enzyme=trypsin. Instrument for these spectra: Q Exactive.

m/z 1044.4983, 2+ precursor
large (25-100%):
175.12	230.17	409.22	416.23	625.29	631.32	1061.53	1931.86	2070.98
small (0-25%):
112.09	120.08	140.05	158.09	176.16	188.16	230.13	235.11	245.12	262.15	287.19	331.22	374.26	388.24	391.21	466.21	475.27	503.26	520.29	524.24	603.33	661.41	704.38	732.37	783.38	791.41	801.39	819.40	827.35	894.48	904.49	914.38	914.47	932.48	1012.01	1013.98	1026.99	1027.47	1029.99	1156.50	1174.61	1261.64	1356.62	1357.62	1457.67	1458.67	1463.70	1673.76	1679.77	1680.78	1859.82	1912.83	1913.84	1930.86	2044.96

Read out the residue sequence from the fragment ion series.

The neutral mass is 2086.982 Da for the 2+ precursor at m/z 1044.4983.

Take water plus a proton (19.018) as the start and read the y series from the C-terminus:
y1 175.12: +156.10 = R
y2 262.15: +87.03 = S
y3 409.22: +147.07 = F
y4 524.24: +115.02 = D
y5 625.29: +101.05 = T
y7 827.35: +202.06 = a gap that fits A + M, or D + S (order open)
y8 914.38: +87.03 = S
y9 1027.47: +113.09 = L/I
y10 1156.50: +129.03 = E
y12 1356.62: +200.12 = a gap that fits L/I + S, or T + V (order open)
y13 1457.67: +101.05 = T
Subtract the last y ion from the whole peptide (MH+): 630.32 = residues not identified by this step

From the N-terminus, the b series, with one proton (1.007) as its origin:
b1 287.19: +286.18 = G with the terminal +229.16
b2 416.23: +129.04 = E
b3 503.26: +87.03 = S
b4 631.32: +128.06 = Q
b5 732.37: +101.05 = T
b6 819.40: +87.03 = S
b7 932.48: +113.08 = L/I
b8 1061.53: +129.05 = E
b9 1174.61: +113.08 = L/I
b10 1261.64: +87.03 = S
b12 1463.70: +202.06 = a gap that fits A + M, or D + S (order open)
b14 1679.77: +216.07 = a gap that fits D + T, or E + S (order open)
Last b ion to MH+ minus water: 390.21 = residues not identified by this step

These steps get as far as [TMT6plex]-GESQTSLELS[202.06]TDFSR, leaving the gaps open. I and L are not distinguished.

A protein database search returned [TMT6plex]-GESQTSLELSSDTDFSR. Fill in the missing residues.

SD accounts for the 202.06 gap (calc. 202.059).
Whole peptide: calculated 2086.986 Da, measured 2086.982.

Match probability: 99%
Explained peaks:
- 175.12: y1
- 262.15: y2
- 409.22: y3
- 524.24: y4
- 625.29: y5
- 827.35: y7
- 914.38: y8
- 1027.47: y9
- 1156.50: y10
- 1356.62: y12
- 1457.67: y13
- 287.19: b1
- 416.23: b2
- 503.26: b3
- 631.32: b4
- 732.37: b5
- 819.40: b6
- 932.48: b7
- 1061.53: b8
- 1174.61: b9
- 1261.64: b10
- 1463.70: b12
- 1679.77: b14
- 158.09: y1-NH3
- 245.12: y2-NH3
- 391.21: y3-H2O
- 801.39: b6-H2O
- 914.47: b7-H2O
- 388.24: a2
- 475.27: a3
- 603.33: a4
- 704.38: a5
- 791.41: a6
- 904.49: a7
- 235.11: internal FS
- 112.09: Imm-R-NH3
- 120.08: Imm-F
- 230.17: tag ion